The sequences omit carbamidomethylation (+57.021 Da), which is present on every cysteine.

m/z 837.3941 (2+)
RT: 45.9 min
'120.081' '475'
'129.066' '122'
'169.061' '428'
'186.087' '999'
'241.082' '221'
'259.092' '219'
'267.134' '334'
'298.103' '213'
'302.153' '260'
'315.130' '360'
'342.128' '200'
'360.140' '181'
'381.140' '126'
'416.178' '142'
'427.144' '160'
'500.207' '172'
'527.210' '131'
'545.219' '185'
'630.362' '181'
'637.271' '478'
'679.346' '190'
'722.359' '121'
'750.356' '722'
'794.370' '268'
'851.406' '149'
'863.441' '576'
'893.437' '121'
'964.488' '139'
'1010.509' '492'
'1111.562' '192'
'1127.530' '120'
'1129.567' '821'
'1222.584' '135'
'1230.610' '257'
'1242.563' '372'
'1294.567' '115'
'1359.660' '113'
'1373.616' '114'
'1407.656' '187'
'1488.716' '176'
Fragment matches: y2 +FT 267.134 | y5 +HIL 630.362 | y9 1129.567 | y10 +T 1230.610 | y11 +E 1359.660 | y12 +E 1488.716 | b2 +GQ 186.087 | b3 +E 315.130 | b5 +ET 545.219 | b11 1294.567 | b12 +L 1407.656 | y9-H2O 1111.562 | b2-NH3 169.061 | b3-NH3 298.103 | b4-NH3 427.144 | b5-H2O 527.210 | EE-H2O internal 241.082 | EE internal 259.092 | EET-H2O internal 342.128 | EET internal 360.140 | PSWEH internal 637.271 | PSWEHI internal 750.356 | immonium F 120.081
Peptide: GQEETPSWEHILFT (0.99)
Chemical formula: C76H108N18O25; Calculated mass: 1672.7733 Da; Precursor mass error: +0.2 ppm; Protein: 5'(3')-deoxyribonucleotidase, cytosolic type (NT5C, Q8TCD5); Protein positions: 151-164; Measured neutral mass: 1672.774 Da; Order taken from the database: G1-Q2, P6-E9, H10-I11, F13-T14

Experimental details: This sample is of Homo sapiens origin. Sample conditions: run type: fraction series; strain: Hep3B; material: cells; health: hepatocellular carcinoma; method: Q Exactive, data-dependent LC-MS/MS; fraction: fraction 6. The method of fragmentation was HCD.